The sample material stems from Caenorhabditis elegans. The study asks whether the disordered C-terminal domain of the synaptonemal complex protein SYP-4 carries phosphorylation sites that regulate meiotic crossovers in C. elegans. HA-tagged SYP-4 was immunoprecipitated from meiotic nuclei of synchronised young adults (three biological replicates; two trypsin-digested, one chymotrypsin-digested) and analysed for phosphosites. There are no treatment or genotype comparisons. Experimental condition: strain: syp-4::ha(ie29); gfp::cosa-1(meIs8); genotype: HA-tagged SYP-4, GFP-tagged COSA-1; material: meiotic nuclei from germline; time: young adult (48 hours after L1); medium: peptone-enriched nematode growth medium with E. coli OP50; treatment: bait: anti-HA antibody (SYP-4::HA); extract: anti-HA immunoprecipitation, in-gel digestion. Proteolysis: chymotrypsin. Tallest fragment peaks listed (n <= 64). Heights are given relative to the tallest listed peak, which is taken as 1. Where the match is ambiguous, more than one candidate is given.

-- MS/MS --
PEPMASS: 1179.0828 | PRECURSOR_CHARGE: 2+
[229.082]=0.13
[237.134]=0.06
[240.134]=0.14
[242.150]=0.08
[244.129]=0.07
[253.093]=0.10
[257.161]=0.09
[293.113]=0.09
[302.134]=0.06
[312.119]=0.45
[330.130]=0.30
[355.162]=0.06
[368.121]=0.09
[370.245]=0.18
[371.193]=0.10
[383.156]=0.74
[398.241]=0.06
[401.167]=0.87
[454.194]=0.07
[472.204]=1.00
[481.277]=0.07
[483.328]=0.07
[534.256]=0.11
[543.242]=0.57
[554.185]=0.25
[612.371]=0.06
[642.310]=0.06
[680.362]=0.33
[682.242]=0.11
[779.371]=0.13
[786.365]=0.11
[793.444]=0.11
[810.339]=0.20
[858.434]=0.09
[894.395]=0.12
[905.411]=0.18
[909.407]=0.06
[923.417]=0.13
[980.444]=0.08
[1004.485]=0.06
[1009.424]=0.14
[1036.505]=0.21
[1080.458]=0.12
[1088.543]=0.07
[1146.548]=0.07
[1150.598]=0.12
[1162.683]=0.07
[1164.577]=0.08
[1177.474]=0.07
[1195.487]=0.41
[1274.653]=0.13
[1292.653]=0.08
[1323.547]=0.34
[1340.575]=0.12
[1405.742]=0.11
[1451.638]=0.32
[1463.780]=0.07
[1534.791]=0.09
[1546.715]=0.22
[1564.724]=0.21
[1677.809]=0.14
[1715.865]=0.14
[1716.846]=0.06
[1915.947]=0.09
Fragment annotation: [(229.082, "b2"), (237.134, "int(VH)"), (242.150, "int(QL)"), (244.129, "int(TAA)"), (253.093, "int(HD)"), (257.161, "int(QK)"), (293.113, "y2-H2O"), (302.134, "a3"), (312.119, "b3-H2O"), (330.130, "b3"), (368.121, "int(HDD)"), (370.245, "int(QKI)"), (371.193, "int(QLE)"), (383.156, "b4-H2O"), (401.167, "b4"), (454.194, "b5-H2O"), (472.204, "b5"), (483.328, "int(QKII)"), (534.256, "y4-H2O"), (543.242, "b6"), (642.310, "b7"), (680.362, "y5"), (779.371, "b8"), (793.444, "y6"), (858.434, "y14²⁺"), (894.395, "b9"), (1009.424, "b10"), (1080.458, "b11"), (1088.543, "b20²⁺"), (1162.683, "y9"), (1177.474, "b12-H2O"), (1195.487, "b12"), (1323.547, "b13"), (1451.638, "b14"), (1463.780, "y12"), (1546.715, "b15-H2O"), (1564.724, "b15"), (1677.809, "b16"), (1715.865, "y14"), (1915.947, "b18-H2O")]
Putative peptide: [Acetyl]-GETAAAVHDDADQKIIKQLEY, probability 0.99
Molecular formula: C102H161N27O37 | Calculated mass: 2356.1547 Da | Error: -1.5 ppm | Share of listed intensity explained: 76% | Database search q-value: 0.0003 | Organism: Caenorhabditis elegans | Neutral mass: 2356.151 Da